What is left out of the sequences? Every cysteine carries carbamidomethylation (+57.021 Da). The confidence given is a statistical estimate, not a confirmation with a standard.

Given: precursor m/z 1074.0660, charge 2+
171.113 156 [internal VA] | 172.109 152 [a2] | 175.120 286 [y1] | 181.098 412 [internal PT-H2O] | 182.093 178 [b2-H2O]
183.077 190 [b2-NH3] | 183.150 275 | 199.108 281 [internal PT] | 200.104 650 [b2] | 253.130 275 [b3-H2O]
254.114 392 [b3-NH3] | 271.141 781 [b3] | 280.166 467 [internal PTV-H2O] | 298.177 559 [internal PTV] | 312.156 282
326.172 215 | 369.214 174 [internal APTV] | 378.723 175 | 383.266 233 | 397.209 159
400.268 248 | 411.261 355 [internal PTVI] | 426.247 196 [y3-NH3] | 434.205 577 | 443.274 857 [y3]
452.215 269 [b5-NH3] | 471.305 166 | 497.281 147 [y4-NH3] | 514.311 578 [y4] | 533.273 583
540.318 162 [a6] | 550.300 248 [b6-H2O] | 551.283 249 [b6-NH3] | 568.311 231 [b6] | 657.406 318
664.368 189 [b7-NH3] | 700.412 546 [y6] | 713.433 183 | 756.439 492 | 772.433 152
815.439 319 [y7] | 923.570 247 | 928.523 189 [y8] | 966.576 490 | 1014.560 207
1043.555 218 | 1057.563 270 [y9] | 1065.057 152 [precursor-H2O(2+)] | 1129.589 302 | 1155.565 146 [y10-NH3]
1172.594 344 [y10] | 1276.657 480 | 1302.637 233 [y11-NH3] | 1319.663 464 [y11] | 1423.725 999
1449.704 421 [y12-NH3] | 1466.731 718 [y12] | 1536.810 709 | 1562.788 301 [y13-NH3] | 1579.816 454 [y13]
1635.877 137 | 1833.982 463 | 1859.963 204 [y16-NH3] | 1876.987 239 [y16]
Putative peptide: QAAPTVIFFDEIDSVAPK(+43.01)R
Conf.: 85%
PTMs: carbamylation on K18 | Chemical formula: C97H151N25O30 | Precursor mass error: +5.4 ppm | Share of listed intensity explained: 62% | Cleavages seen: 13 of 18 | Precursor neutral mass: 2146.117 Da

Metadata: Source organism: Methanococcus maripaludis. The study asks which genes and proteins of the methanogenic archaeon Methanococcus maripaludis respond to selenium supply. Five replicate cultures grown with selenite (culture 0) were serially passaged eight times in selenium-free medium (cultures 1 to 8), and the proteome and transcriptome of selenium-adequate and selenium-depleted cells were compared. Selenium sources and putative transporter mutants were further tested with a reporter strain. Experimental condition: strain: JJ (DSM 2067); genome: CP026606; material: cells; medium: McSe medium. Digestion: trypsin. The measurements used Q Exactive as the mass spectrometer and HCD for fragmentation.